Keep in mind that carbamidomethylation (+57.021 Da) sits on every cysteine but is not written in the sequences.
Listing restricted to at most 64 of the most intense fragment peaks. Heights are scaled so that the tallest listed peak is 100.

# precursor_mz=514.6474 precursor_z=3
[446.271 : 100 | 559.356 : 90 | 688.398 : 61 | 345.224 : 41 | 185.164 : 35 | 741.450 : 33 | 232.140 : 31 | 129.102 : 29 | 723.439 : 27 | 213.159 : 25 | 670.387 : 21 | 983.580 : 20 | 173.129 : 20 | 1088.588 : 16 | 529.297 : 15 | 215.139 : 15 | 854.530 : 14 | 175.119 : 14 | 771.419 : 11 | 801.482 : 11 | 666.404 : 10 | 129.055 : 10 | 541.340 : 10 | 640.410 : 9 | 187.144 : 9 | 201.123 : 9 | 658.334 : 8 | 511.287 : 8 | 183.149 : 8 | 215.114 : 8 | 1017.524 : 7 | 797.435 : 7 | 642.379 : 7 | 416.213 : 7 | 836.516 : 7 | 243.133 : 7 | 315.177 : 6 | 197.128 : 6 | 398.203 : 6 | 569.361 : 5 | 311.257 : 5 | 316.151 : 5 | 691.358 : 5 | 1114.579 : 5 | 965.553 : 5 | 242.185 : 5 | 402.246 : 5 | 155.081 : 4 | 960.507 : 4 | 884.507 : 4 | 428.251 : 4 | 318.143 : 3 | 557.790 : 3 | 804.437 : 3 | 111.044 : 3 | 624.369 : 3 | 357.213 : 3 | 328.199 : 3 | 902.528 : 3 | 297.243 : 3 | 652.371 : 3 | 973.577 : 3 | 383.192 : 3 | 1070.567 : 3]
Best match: VLIKDATLELTLGR
Confidence: 99%
Chemical formula: C69H124N18O21
Calculated mass: 1540.9188 Da
Cleavages seen: 11 of 13
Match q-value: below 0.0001
Species: Sordaria macrospora
Measured neutral mass: 1540.920 Da
Annotated peaks: 175.119 is y1 | 185.164 is a2 | 187.144 is TL-CO internal | 197.128 is TL-H2O internal | 213.159 is b2 | 215.114 is y2-NH3 | 215.139 is TL internal | 232.140 is y2 | 242.185 is IK internal | 243.133 is LE internal | 328.199 is y3-NH3 | 345.224 is y3 | 357.213 is IKD internal | 416.213 is KDAT internal | 428.251 is IKDA internal | 446.271 is y4 | 541.340 is y5-H2O | 559.356 is y5 | 569.361 is b5 | 670.387 is y6-H2O | 688.398 is y6 | 723.439 is b7-H2O | 741.450 is b7 | 801.482 is y7 | 836.516 is b8-H2O | 854.530 is b8 | 902.528 is y8 | 983.580 is b9 | 1088.588 is y10
Probably co-isolated: TVDLPGYMGIAHLR/3 at m/z 514.94, with 201.123 is b2 | 316.151 is b3 | 666.404 is y6 | 960.507 is y8 | 1017.524 is y9 | 1114.579 is y10

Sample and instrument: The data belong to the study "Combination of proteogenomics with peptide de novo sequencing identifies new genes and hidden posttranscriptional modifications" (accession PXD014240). The sample under study is from Sordaria macrospora. The proteins were cleaved with trypsin.